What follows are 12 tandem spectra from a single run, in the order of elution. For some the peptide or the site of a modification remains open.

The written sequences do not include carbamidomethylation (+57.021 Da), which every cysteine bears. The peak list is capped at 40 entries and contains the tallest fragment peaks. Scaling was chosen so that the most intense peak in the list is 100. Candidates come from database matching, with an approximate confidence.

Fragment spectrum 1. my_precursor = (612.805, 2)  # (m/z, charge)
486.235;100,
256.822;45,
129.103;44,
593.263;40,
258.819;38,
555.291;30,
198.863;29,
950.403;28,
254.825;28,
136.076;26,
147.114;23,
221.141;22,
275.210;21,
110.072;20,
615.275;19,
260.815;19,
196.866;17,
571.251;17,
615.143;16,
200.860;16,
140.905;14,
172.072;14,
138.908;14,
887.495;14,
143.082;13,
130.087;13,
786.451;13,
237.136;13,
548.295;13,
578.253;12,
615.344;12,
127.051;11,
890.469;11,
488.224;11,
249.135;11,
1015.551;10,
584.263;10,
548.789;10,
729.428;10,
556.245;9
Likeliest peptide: GNYIEHVDKK with a sodium ion in place of a proton (+21.982 Da); the site is not settled (0.40)
Peak identities:
129.103,y1-H2O
950.403,b8
136.076,Imm-Y
147.114,y1
275.210,y2
110.072,Imm-H
172.072,b2
130.087,y1-NH3
890.469,y7

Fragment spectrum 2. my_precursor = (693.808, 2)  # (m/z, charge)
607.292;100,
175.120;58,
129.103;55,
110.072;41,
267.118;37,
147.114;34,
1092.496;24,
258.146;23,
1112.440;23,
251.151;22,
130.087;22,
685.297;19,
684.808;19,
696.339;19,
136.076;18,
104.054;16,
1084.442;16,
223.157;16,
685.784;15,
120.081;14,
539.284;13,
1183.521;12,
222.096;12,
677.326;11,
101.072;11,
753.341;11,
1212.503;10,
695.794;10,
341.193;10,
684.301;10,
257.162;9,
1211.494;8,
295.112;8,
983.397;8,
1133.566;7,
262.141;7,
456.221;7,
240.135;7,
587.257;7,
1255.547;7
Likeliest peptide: MYGGPQPTEEQK and a sodium ion in place of a proton (+21.982 Da), position not fixed by the fragments (0.90)
Peak identities:
129.103,y1-H2O
267.118,a2
147.114,y1
1092.496,y10
258.146,y2-NH3
1112.440,b10
130.087,y1-NH3
685.297,p-NH3++
684.808,p-H2O++
136.076,Imm-Y
104.054,Imm-M
1084.442,a10
101.072,Imm-Q
753.341,y6
257.162,y2-H2O
295.112,b2
983.397,b9
1255.547,y11

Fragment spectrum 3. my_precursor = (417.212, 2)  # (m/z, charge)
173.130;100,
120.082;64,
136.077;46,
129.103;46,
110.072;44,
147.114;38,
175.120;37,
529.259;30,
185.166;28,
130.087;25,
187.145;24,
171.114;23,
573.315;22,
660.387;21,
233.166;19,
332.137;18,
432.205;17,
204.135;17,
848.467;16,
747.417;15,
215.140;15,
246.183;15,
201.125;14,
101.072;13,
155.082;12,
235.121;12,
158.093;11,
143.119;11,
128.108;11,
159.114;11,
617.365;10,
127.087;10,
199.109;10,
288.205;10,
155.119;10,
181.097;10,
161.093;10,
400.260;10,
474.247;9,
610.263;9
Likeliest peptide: TIHYDGK (0.30)
Peak identities:
136.077,Imm-Y
129.103,y1-H2O
110.072,Imm-H
147.114,y1
130.087,y1-NH3
187.145,a2
204.135,y2
215.140,b2

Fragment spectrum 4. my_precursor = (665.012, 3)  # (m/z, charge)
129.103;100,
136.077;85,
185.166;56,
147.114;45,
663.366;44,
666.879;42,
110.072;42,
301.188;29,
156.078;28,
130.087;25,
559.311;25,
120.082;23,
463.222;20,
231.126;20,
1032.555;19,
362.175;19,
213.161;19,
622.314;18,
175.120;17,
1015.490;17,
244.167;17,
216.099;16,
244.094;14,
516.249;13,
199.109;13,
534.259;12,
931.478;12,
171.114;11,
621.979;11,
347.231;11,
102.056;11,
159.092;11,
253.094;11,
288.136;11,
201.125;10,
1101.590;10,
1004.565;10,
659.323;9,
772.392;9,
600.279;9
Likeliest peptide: KHDLYAYGLDKEPDSIK with an M+1 precursor (0.90)
Modifications: none | Backbone bonds with an ion: 6 of 16 | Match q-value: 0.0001
Peak identities:
129.103,y1-H2O
136.077,Imm-Y
147.114,y1
110.072,Imm-H
130.087,y1-NH3
559.311,y5
463.222,internal DLYA
622.314,y16+++ M+1
931.478,y8
621.979,y16+++
347.231,y3
102.056,Imm-E
1101.590,y10

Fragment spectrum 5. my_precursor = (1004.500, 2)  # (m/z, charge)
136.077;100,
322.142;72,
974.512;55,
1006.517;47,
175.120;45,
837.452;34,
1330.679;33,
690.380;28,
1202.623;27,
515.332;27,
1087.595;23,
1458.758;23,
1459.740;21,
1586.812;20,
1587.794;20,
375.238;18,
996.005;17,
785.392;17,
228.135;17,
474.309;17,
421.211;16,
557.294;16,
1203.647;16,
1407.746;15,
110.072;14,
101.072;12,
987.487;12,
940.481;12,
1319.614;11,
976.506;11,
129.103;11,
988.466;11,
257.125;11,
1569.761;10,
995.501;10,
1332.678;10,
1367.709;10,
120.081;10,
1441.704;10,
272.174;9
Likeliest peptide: TGYVQQQDIHFSEVTVR with an M+1 precursor (0.45); else TGYVQ[+0.9840]QQDIHFSEVTVR (0.25); else TGYVQQ[+0.9840]QDIHFSEVTVR (0.15)
Peak identities, assuming the first:
136.077,Imm-Y
322.142,b3
974.512,y8
175.120,y1
837.452,y7
1330.679,y11
690.380,y6
1202.623,y10
1087.595,y9
1586.812,y13
375.238,y3
996.005,p-NH3++ M+1
785.392,y13-NH3++
228.135,internal VQ
474.309,y4
421.211,b4
110.072,Imm-H
101.072,Imm-Q
257.125,internal QQ
995.501,p-NH3++
120.081,Imm-F
1441.704,y12-NH3

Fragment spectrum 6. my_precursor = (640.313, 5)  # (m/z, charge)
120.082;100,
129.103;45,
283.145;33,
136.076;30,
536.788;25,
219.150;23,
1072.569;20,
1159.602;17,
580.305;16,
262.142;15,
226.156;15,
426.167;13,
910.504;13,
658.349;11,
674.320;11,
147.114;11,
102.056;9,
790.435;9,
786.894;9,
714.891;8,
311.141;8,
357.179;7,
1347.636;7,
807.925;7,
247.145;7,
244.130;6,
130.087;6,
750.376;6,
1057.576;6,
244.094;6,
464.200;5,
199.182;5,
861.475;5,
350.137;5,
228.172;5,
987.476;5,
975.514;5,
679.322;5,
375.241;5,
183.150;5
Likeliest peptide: VFNETDKEFLSNAEPKPIEEEASKSDDK with an M+1 precursor (0.85)
Modifications: none | Backbone bonds with an ion: 8 of 27 | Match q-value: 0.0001
Peak identities:
120.082,Imm-F
129.103,y1-H2O
219.150,a2
262.142,y2
674.320,y12++
147.114,y1
102.056,Imm-E
786.894,y14++
1347.636,y12
247.145,b2
244.130,y2-H2O
130.087,y1-NH3
464.200,y4
987.476,y18++
679.322,y6

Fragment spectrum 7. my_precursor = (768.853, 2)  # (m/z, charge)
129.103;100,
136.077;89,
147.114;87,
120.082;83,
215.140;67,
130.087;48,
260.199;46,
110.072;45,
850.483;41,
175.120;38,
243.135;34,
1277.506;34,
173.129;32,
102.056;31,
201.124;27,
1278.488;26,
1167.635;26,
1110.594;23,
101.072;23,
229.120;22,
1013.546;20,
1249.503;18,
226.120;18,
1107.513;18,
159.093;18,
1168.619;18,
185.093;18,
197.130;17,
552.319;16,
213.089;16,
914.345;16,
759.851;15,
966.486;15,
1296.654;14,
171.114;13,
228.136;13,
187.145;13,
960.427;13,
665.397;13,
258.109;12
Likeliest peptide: ETAQFEADSFELK, carrying a sodium ion in place of a proton (+21.982 Da) at an undetermined site (0.40)
Peak identities:
129.103,y1-H2O
147.114,y1
120.082,Imm-F
130.087,y1-NH3
260.199,y2
1277.506,b11
102.056,a1
101.072,Imm-Q
1249.503,a11
1107.513,y9
213.089,b2-H2O
914.345,b8
759.851,p-H2O++
960.427,y8

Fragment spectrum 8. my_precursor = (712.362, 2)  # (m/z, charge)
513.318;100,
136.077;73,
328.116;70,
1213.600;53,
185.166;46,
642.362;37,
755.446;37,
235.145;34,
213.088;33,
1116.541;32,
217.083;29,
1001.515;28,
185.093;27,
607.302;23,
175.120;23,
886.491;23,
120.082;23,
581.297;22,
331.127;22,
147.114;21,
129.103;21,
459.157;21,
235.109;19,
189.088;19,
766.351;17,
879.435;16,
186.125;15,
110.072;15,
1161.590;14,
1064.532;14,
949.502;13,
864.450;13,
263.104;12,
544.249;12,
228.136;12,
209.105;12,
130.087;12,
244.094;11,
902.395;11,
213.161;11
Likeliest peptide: SENVQDFINEVK with an M+2 precursor (0.45)
Peak identities:
217.083,b2
120.082,Imm-F
331.127,b3
147.114,y1
129.103,y1-H2O
189.088,a2
864.450,y7
130.087,y1-NH3

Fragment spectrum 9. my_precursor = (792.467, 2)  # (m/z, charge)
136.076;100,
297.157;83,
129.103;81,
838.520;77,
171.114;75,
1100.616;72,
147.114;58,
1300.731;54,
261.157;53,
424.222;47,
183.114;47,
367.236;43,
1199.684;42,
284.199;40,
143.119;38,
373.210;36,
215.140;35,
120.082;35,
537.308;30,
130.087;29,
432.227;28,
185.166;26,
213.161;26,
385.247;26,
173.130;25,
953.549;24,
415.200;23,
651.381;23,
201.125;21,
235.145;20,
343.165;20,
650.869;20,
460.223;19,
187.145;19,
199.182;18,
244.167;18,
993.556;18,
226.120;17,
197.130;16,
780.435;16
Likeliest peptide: VAITVFDVRPLPEK (0.99)
Modifications: none | Backbone bonds with an ion: 8 of 13 | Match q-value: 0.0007
Peak identities:
129.103,y1-H2O
838.520,y7
171.114,b2
1100.616,y9
147.114,y1
1300.731,y11
183.114,internal TV-H2O
367.236,b4-H2O
1199.684,y10
284.199,b3
143.119,a2
373.210,y3
215.140,internal IT
120.082,Imm-F
130.087,y1-NH3
385.247,b4
173.130,internal TV-CO
953.549,y8
201.125,internal TV
650.869,y11++
187.145,internal IT-CO
197.130,internal IT-H2O

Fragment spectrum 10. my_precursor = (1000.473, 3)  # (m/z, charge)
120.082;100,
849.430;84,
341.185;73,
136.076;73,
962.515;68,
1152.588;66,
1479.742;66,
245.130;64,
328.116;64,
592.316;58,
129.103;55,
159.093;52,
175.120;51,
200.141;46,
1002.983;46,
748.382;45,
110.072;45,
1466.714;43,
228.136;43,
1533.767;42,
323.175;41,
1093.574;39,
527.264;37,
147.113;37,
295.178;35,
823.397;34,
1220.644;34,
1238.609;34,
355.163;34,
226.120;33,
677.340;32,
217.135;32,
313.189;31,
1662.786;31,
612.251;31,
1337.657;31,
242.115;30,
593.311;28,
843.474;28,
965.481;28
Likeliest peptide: unidentified

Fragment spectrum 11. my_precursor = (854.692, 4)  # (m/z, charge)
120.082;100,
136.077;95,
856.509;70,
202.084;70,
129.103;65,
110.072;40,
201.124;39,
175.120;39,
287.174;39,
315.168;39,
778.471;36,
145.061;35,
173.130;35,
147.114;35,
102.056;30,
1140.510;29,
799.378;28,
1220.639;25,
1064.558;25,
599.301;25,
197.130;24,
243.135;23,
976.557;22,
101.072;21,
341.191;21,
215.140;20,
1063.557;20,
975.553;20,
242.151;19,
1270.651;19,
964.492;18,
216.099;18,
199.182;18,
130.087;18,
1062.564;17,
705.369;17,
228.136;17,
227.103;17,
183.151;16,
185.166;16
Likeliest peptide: SGGLIVNDVLMHVALINAPFGGVGQSGYGSYHGK with an M+1 precursor (0.55)
Peak identities:
120.082,Imm-F
136.077,Imm-Y
202.084,b3
129.103,y1-H2O
110.072,Imm-H
287.174,a4
315.168,b4
145.061,b2
147.114,y1
1140.510,y11
799.378,y16++
101.072,Imm-Q
341.191,y3
130.087,y1-NH3
228.136,internal GGL

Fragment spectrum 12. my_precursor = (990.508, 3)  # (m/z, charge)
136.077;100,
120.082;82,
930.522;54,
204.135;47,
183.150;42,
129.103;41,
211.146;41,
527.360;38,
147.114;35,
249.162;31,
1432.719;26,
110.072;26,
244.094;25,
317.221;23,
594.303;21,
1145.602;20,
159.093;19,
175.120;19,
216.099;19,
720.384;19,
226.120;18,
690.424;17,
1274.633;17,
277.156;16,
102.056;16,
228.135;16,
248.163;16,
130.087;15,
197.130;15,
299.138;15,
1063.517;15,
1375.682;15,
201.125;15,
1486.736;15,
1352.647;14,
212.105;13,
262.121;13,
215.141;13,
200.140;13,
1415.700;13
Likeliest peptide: YLPLFNNCLTNLAGTENTPITELETK with an M+3 precursor (0.85)
Modifications: only the fixed ones | Backbone bonds with an ion: 8 of 25 | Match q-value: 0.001
Peak identities:
136.077,Imm-Y
120.082,Imm-F
930.522,y8
183.150,internal LP-CO
129.103,y1-H2O
211.146,internal LP
147.114,y1
249.162,a2
1432.719,y13
244.094,internal EN
1145.602,y10
216.099,internal TN
720.384,y6
277.156,b2
102.056,Imm-E
228.135,internal NL
248.163,y2
130.087,y1-NH3
197.130,internal LT-H2O
1375.682,y12
1486.736,y14-NH3
262.121,internal FN
215.141,internal LT
200.140,internal NL-CO
1415.700,y13-NH3

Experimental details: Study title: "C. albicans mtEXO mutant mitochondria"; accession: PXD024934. Sample species: Candida albicans. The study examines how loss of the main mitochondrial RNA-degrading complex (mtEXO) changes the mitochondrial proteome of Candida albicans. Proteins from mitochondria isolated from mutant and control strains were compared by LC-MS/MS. Sample conditions: material: isolated mitochondria; extract: FASP trypsin digest. Proteolysis: trypsin. MS instrument: LTQ Orbitrap Elite | fragmentation: HCD.